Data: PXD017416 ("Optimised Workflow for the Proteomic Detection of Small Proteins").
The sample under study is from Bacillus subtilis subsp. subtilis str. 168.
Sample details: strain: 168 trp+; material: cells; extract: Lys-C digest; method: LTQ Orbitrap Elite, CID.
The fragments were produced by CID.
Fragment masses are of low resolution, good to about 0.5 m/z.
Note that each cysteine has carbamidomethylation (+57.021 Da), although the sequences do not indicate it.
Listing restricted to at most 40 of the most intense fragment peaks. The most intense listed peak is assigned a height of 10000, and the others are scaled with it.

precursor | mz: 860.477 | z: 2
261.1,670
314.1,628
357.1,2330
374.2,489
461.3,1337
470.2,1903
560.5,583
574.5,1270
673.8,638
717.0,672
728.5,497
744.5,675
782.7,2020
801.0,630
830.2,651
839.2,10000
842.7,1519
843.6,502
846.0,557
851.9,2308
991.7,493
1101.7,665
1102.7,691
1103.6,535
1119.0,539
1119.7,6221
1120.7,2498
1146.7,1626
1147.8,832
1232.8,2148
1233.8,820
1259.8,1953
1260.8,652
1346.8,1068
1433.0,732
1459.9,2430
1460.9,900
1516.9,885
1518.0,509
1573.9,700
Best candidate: [Carbamyl]-LMSLLPRYEISIGGK [80%]
Neutral mass: 1718.939 Da
Fragment assignments:
| m/z | ion |
|---|---|
| 261.1 | y3 |
| 357.1 | b3-H2O |
| 374.2 | y4 |
| 461.3 | y5 |
| 470.2 | b4-H2O |
| 560.5 | y10²⁺ |
| 574.5 | y6 |
| 717.0 | y13²⁺ |
| 782.7 | y14²⁺ |
| 1101.7 | y10-H2O |
| 1102.7 | y10-NH3 |
| 1103.6 | y10-NH3+i |
| 1119.7 | y10 |
| 1120.7 | y10+i |
| 1146.7 | b9 |
| 1147.8 | b9+i |
| 1232.8 | y11 |
| 1233.8 | y11+i |
| 1259.8 | b10 |
| 1260.8 | b10+i |
| 1346.8 | b11 |
| 1433.0 | y13 |
| 1459.9 | b12 |
| 1460.9 | b12+i |
| 1516.9 | b13 |
| 1518.0 | b13+i |
| 1573.9 | b14 |